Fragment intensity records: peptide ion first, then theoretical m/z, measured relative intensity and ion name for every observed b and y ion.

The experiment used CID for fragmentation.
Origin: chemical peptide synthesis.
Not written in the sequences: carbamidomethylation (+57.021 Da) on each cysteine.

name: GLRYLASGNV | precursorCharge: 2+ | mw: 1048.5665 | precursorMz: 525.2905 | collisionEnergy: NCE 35
232.129;9.7 "y2"
289.151;14.0 "y3"
302.184;2.1 "b5^2+"
327.214;18.3 "b3"
376.183;40.9 "y4"
381.219;4.3 "b7^2+"
409.730;3.2 "b8^2+"
440.238;4.3 "y8^2+"
447.220;37.6 "y5"
466.751;81.7 "b9^2+"
490.277;10.8 "b4"
496.780;14.0 "y9^2+"
560.304;5.4 "y6"
603.361;61.3 "b5"
674.398;100.0 "b6"
723.367;15.1 "y7"
761.430;43.0 "b7"
818.452;23.7 "b8"
879.468;5.4 "y8"
932.495;16.1 "b9"

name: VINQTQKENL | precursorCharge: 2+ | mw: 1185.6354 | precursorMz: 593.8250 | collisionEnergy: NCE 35
213.160;5.7 "b2"
246.145;11.4 "y2"
327.203;5.7 "b3"
375.187;2.9 "y3"
455.261;11.4 "b4"
471.256;11.4 "b8^2+"
487.749;20.0 "y8^2+"
503.282;45.7 "y4"
528.278;100.0 "b9^2+"
544.291;11.4 "y9^2+"
556.309;57.1 "b5"
631.341;8.6 "y5"
684.367;20.0 "b6"
732.389;14.3 "y6"
812.462;8.6 "b7"
860.447;8.6 "y7"
941.505;28.6 "b8"
974.490;20.0 "y8"

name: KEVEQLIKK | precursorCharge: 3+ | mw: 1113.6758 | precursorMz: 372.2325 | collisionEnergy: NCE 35
147.113;12.9 "y1"
194.650;6.5 "y3^2+"
251.192;12.9 "y4^2+"
258.145;9.7 "b2"
275.208;16.1 "y2"
307.661;12.9 "b5^2+"
315.221;35.5 "y5^2+"
357.213;9.7 "b3"
388.292;67.7 "y3"
420.745;3.2 "b7^2+"
429.276;48.4 "y7^2+"
484.792;51.6 "b8^2+"
486.256;35.5 "b4"
493.798;100.0 "y8^2+"
501.376;45.2 "y4"
614.314;19.4 "b5"
629.434;3.2 "y5"
727.398;3.2 "b6"
840.483;3.2 "b7"

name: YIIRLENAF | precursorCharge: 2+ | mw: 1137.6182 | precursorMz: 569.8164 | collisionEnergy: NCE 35
166.086;7.2 "y1"
237.123;13.0 "y2"
277.155;30.4 "b2"
330.216;2.9 "b5^2+"
351.166;14.5 "y3"
390.239;5.8 "b3"
394.737;4.3 "b6^2+"
431.743;7.2 "y7^2+"
451.758;24.6 "b7^2+"
480.209;24.6 "y4"
487.277;100.0 "b8^2+"
488.285;14.5 "y8^2+"
546.340;42.0 "b4"
593.293;5.8 "y5"
659.424;11.6 "b5"
749.394;21.7 "y6"
788.466;43.5 "b6"
862.478;68.1 "y7"
902.509;27.5 "b7"
973.547;50.7 "b8"
975.562;2.9 "y8"

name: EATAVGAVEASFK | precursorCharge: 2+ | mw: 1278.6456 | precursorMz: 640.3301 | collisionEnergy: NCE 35
294.181;4.0 "y2"
302.135;2.0 "b3"
373.172;5.0 "b4"
381.213;7.0 "y3"
452.250;8.0 "y4"
454.248;22.0 "y9^2+"
472.240;16.0 "b5"
529.262;3.0 "b6"
540.290;10.0 "y11^2+"
575.809;3.0 "y12^2+"
581.293;13.0 "y5"
600.299;7.0 "b7"
680.361;18.0 "y6"
699.367;6.0 "b8"
751.398;11.0 "y7"
808.420;100.0 "y8"
828.410;4.0 "b9"
899.447;5.0 "b10"
907.488;21.0 "y9"
978.525;6.0 "y10"
986.479;3.0 "b11"
1079.573;4.0 "y11"
1133.547;3.0 "b12"
1150.610;1.0 "y12"

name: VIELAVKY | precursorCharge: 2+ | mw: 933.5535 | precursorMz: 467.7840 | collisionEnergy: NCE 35
182.081;60.0 "y1"
213.160;35.0 "b2"
310.176;22.0 "y2"
342.202;14.0 "b3"
361.708;2.0 "y6^2+"
377.247;30.0 "b7^2+"
409.245;16.0 "y3"
418.250;2.0 "y7^2+"
455.286;11.0 "b4"
480.282;19.0 "y4"
526.324;20.0 "b5"
593.366;23.0 "y5"
625.392;74.0 "b6"
722.408;100.0 "y6"
753.487;91.0 "b7"
835.492;3.0 "y7"

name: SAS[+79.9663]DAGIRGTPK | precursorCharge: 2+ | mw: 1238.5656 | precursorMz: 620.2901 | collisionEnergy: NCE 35
244.166;48.0 "y2"
326.075;6.0 "b3"
336.214;2.0 "y6^2+"
345.213;4.0 "y3"
364.724;1.0 "y7^2+"
400.243;84.0 "y8^2+"
402.235;12.0 "y4"
419.676;4.0 "b8^2+"
441.102;21.0 "b4"
448.187;1.0 "b9^2+"
457.756;100.0 "y9^2+"
498.711;10.0 "b10^2+"
512.139;9.0 "b5"
541.255;64.0 "y10^2+"
547.237;17.0 "b11^2+"
558.336;23.0 "y5"
569.160;11.0 "b6"
576.774;7.0 "y11^2+"
671.420;8.0 "y6"
682.244;4.0 "b7"
728.441;24.0 "y7"
799.478;70.0 "y8"
838.345;17.0 "b8"
895.367;4.0 "b9"
914.505;30.0 "y9"
996.415;42.0 "b10"
1081.504;1.0 "y10"
1093.467;6.0 "b11"

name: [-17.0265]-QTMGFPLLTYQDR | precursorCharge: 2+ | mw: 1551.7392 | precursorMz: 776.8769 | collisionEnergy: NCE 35
290.146;2.0 "y2"
344.127;8.0 "b3"
401.149;27.0 "b4"
418.204;5.0 "y3"
454.745;1.0 "y7^2+"
503.272;10.0 "y8^2+"
548.217;36.0 "b5"
576.806;7.0 "y9^2+"
581.268;18.0 "y4"
605.317;8.0 "y10^2+"
645.270;4.0 "b6"
670.837;4.0 "y11^2+"
682.315;42.0 "y5"
721.361;3.0 "y12^2+"
758.354;18.0 "b7"
795.400;17.0 "y6"
871.438;21.0 "b8"
908.484;3.0 "y7"
972.486;8.0 "b9"
1005.536;100.0 "y8"
1152.605;1.0 "y9"

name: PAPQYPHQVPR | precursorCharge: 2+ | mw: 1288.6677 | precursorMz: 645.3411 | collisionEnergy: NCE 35
272.172;6.0 "y2"
371.240;4.0 "y3"
394.208;3.0 "b4"
448.741;1.0 "y7^2+"
499.299;3.0 "y4"
509.759;2.0 "b9^2+"
512.770;2.0 "y8^2+"
557.272;11.0 "b5"
558.285;4.0 "b10^2+"
561.296;100.0 "y9^2+"
596.815;10.0 "y10^2+"
636.358;52.0 "y5"
733.410;24.0 "y6"
791.383;1.0 "b7"
896.474;10.0 "y7"
919.442;2.0 "b8"
1018.510;5.0 "b9"
1121.585;4.0 "y9"

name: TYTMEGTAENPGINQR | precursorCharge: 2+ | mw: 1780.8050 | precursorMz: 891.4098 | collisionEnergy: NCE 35
303.178;2.0 "y2"
366.166;2.0 "b3"
417.220;25.0 "y3"
530.305;3.0 "y4"
587.326;7.0 "y5"
626.249;5.0 "b5"
643.310;2.0 "y12^2+"
683.271;2.0 "b6"
684.379;100.0 "y6"
708.830;7.0 "y13^2+"
759.354;12.0 "y14^2+"
784.318;5.0 "b7"
798.422;45.0 "y7"
855.355;10.0 "b8"
927.464;27.0 "y8"
984.398;14.0 "b9"
998.501;21.0 "y9"
1098.441;33.0 "b10"
1099.549;21.0 "y10"
1156.571;19.0 "y11"
1252.515;2.0 "b12"
1285.613;6.0 "y12"
1365.599;20.0 "b13"
1416.654;1.0 "y13"
1479.642;3.0 "b14"
1607.701;2.0 "b15"